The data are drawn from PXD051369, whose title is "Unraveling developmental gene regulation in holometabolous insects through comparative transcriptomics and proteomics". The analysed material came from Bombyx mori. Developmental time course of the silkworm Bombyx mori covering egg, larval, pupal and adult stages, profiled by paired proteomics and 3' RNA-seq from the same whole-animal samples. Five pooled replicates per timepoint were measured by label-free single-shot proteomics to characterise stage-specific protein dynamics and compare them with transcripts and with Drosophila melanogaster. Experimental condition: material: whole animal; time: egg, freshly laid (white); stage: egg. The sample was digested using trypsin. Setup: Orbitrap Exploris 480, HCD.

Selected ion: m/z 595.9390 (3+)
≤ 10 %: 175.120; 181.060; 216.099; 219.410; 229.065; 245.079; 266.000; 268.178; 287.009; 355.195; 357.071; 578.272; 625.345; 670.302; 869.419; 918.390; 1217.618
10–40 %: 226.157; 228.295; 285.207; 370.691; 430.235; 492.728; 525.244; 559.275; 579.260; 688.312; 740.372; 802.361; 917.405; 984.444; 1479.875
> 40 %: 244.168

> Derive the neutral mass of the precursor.
Taking the proton mass 1.00728 off the m/z and then multiplying by 3 gives 1784.795 Da.

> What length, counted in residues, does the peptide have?
Residue count: 15.

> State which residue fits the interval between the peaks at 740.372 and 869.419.
The two peaks differ by 129.047; this matches glutamate (E), residue mass 129.043.

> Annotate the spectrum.
226.157 y2-H2O; 244.168 y2; 245.079 ED internal; 268.178 b2-NH3; 285.207 b2; 355.195 y3-H2O; 370.691 b6^2; 430.235 y4; 492.728 b8^2; 559.275 y5; 625.345 b5; 670.302 y6-H2O; 688.312 y6; 740.372 b6; 802.361 y7; 869.419 b7; 917.405 y8; 984.444 b8

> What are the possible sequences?
RKPNEDEDNEEGEPK (secure)